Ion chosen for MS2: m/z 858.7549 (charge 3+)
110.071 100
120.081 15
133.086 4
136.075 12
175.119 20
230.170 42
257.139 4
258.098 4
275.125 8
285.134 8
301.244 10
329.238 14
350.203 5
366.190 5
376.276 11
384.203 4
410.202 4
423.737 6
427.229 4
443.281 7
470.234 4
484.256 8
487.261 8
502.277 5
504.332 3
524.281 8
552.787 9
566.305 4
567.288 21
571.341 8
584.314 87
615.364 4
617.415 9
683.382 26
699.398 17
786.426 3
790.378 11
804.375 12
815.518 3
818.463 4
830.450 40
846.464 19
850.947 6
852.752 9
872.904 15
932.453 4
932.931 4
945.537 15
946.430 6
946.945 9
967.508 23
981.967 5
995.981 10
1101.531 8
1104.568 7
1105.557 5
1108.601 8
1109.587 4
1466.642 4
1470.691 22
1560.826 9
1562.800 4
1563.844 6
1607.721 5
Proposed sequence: (+229.16)-VNQQFVYSC(+57.02)DHHFVPPSQR, 0.99
Mods: a TMT 6/10/11-plex tag on the N-terminus and carbamidomethylation on C9
Elemental formula: C112[13C]4H169N32[15N]O32S
Precursor error: -0.3 ppm
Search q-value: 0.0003
Protein's organism: Bos taurus
Explained peaks:
y1 +R: 175.119
y4 +PSQ: 487.261
y5 +P: 584.314
y6 +V: 683.382
y7 +F: 830.450
y8 +H: 967.508
y8++: 484.256
y9 +H: 1104.568
y9++: 552.787
b1 +(+229.16)-V: 329.238
b2 +N: 443.281
b3 +Q: 571.341
b4 +Q: 699.398
b5 +F: 846.464
b6 +V: 945.537
b7 +Y: 1108.601
b10 +SC(+57.02)D: 1470.691
b11++ +H: 804.375
b12++ +H: 872.904
b13++ +F: 946.430
b14++ +V: 995.981
y4-NH3: 470.234
y5-H2O: 566.305
y5-NH3: 567.288
a1: 301.244
parent-H2O+++: 852.752
internal-HF-CO: 257.139
internal-HH: 275.125
internal-HF: 285.134
internal-HFV: 384.203
internal-PPSQ: 410.202
Imm-H: 110.071
Imm-F: 120.081
Imm-Y: 136.075
tag ion: 230.170

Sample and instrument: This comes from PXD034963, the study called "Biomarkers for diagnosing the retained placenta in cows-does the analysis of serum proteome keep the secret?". Source species: Bos taurus. The sample: material: serum; time: 12-24 h after calving; mixed groups: retained placenta and physiologic puerperium samples plus pooled internal standard. The sample was digested using trypsin. Note that the instrument was Q Exactive.